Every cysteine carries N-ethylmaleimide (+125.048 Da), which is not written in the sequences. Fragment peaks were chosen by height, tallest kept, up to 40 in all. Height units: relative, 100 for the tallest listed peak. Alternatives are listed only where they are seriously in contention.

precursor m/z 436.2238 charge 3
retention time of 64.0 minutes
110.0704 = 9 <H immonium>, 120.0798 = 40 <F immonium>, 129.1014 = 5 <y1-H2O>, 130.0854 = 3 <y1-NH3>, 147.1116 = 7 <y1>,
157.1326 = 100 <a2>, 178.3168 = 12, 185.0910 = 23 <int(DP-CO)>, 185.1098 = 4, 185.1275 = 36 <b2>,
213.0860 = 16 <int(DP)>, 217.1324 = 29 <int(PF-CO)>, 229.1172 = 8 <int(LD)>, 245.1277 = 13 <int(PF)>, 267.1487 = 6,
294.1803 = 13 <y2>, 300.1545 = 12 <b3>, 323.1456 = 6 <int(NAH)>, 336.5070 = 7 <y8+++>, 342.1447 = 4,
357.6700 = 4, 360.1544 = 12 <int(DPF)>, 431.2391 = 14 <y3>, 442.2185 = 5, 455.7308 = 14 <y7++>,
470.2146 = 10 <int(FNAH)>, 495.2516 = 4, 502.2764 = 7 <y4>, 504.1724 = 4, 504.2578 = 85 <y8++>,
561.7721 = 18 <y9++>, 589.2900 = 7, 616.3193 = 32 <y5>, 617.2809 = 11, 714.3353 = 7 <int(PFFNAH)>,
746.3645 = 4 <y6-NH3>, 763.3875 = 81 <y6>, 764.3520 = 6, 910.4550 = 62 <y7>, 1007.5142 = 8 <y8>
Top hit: ALDPFFNAHFK, 99%
Modified residues: none
Chemical formula: C64H87N15O15
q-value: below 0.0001
Observed mass: 1305.650 Da
Cleavage: one end was not made by the enzyme
Residues the ladder does not order: A1-L2

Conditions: Organisms in this study: Yarrowia lipolytica and Rhodotorula toruloides. Conditions of this sample: strain: IFO0880; material: cells; method: label-free data-dependent acquisition, Orbitrap Fusion Lumos. The digest was prepared with trypsin. Fragmentation used: HCD.